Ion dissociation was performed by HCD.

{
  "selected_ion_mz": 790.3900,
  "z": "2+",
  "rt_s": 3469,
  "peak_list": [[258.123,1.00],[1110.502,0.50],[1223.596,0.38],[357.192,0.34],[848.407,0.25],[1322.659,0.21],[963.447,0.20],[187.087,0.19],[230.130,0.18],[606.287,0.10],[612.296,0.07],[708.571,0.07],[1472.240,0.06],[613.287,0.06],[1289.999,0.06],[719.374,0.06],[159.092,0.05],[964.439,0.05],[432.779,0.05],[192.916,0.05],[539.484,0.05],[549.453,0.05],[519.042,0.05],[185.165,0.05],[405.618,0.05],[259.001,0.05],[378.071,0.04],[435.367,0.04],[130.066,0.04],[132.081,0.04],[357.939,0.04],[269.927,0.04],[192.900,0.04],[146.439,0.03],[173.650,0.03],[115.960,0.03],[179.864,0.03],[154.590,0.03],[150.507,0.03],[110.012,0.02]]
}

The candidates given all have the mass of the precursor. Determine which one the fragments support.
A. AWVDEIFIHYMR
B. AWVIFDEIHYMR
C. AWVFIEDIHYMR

The answer is B. Count the b and y ions that match: 7 for A, 10 for B and 8 for C.

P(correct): 99%
Peak assignments:
159.092 imm W
230.130 a2
258.123 b2
357.192 b3
606.287 y4
612.296 y9^2
719.374 y5
848.407 y6
963.447 y7
1110.502 y8
1223.596 y9
1322.659 y10